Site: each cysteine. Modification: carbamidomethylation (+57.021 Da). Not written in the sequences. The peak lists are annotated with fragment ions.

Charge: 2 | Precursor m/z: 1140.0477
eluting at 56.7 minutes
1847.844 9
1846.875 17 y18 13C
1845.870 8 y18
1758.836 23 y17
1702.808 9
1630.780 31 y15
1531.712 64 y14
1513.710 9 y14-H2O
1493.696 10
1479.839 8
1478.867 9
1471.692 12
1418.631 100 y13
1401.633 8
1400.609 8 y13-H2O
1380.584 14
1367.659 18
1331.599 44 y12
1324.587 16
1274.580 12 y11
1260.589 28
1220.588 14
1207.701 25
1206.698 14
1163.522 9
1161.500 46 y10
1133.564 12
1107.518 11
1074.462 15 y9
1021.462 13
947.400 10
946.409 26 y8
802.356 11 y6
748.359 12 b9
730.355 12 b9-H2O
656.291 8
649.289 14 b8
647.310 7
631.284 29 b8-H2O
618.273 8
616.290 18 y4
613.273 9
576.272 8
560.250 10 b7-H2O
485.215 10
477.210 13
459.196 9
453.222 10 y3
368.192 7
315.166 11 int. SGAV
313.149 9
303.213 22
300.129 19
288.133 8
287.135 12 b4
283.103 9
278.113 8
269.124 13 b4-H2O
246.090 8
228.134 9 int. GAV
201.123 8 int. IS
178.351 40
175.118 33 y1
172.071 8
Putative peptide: TAGGFSGAVISGLSQGSGEYFMR
Confidence in the match: firm
Formula: C99H151N27O33S
Theoretical neutral mass: 2278.0688 Da
Precursor error: +5.3 ppm
Bond coverage: 15 of 22

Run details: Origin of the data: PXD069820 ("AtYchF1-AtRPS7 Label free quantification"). Sample species: Arabidopsis thaliana. The sample: material: whole seedlings; time: 11 days old. The protease here was trypsin. Instrument = Orbitrap Fusion Lumos; fragmentation = HCD.